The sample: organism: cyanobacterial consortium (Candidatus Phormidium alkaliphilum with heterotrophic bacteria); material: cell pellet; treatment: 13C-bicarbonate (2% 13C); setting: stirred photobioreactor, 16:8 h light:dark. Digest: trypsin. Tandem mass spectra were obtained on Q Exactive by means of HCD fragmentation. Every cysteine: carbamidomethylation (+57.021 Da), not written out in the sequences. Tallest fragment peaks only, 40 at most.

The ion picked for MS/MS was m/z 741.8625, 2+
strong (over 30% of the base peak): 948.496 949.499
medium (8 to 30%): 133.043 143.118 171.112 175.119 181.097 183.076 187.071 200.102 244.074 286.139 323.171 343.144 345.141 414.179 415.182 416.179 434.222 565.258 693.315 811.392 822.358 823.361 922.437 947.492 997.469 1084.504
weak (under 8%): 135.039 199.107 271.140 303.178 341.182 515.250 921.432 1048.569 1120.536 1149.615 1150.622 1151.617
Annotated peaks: y9 811.392; y10 +W 997.469; y11 +S 1084.504; b2 +GE 187.071; b3 +V 286.139; y6-NH3 565.258
Likeliest peptide: GEVISWASAGSSGFK
Chance of being right: 90%
Modifications: none; Elemental formula: C66H99N17O22; Monoisotopic mass: 1481.7151 Da; Precursor mass error: -3.1 ppm; Matched intensity: 15%; Cleavages seen: 5 of 14; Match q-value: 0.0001; Measured neutral mass: 1481.710 Da